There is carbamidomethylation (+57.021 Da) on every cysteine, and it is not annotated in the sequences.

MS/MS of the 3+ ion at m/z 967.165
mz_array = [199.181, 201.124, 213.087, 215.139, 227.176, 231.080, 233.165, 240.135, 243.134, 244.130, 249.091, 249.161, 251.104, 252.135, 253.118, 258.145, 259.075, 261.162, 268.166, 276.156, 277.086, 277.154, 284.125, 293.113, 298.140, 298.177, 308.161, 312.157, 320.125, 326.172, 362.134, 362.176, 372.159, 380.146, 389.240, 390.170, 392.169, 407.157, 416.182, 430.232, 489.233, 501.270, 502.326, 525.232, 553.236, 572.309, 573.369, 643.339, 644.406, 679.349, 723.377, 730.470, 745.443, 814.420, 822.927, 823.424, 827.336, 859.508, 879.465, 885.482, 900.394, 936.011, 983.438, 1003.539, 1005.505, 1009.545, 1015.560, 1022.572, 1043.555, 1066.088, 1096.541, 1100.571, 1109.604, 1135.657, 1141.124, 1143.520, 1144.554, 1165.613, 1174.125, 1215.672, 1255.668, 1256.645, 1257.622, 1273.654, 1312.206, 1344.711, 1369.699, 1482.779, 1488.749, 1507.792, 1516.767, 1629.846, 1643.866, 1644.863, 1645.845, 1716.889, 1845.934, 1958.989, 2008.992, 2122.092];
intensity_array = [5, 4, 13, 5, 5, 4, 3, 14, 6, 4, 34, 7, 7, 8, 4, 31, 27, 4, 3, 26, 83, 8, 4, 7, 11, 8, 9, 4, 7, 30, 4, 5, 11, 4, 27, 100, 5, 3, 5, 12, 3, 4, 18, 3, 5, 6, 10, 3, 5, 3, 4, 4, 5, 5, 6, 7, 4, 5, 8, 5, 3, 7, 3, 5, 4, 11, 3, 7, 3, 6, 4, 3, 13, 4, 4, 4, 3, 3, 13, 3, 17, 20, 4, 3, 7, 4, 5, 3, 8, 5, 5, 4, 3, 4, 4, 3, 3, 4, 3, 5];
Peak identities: 276.156 y2 +EK, 389.240 y3 +I, 502.326 y4 +L, 573.369 y5 +A, 644.406 y6 +A, 745.443 y7 +T, 1003.539 y9 +EE, 1488.749 y14, 1644.863 y15 +R, 822.927 y15++, 879.465 y16++ +I, 936.011 y17++ +I, 1009.545 y18++ +F, 1066.088 y19++ +L, 1109.604 y20++ +S, 1174.125 y21++ +E, 1255.668 y22++ +Y, 1312.206 y23++ +L, 277.086 b2 +M(ox)E, 390.170 b3 +L, 553.236 b4 +Y, 258.145 y2-H2O, 814.420 y15-NH3++, 1165.613 y21-NH3++, 213.087 b2-CH4SO, 259.075 b2-H2O, 326.172 b3-CH4SO, 372.159 b3-H2O, 489.233 b4-CH4SO, 249.091 a2, 362.176 a3, 199.181 internal II-CO, 201.124 internal SL, 215.139 internal EL-CO, 227.176 internal II, 233.165 internal LF-CO, 243.134 internal EL, 244.130 internal TAA, 249.161 internal LY-CO, 261.162 internal LF, 277.154 internal LY, 293.113 internal YE, 362.134 internal YES-H2O, 380.146 internal YES, 823.424 y15++ iso1
Likeliest peptide: M(ox)ELYESLFIIRPSVSDEETAALIEK
Conf.: secure, 99%
Theoretical neutral mass: 2898.4572 Da
Cleavages seen: 17 of 24
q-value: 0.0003
Protein: Small ribosomal subunit protein bS6 (rpsF, A0A0K2G8Z5)
Protein positions: 1-25
Organism: Nitrospira moscoviensis
Order not fixed by the main ion series: M1-E2, P12-D16, E24-K25

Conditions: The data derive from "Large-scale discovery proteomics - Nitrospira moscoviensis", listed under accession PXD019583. The sample was taken from Nitrospira moscoviensis. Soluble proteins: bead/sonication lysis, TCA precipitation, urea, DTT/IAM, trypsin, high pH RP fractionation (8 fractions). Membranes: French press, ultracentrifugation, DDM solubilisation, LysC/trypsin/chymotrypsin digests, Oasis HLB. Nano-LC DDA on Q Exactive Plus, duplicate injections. Digested with trypsin.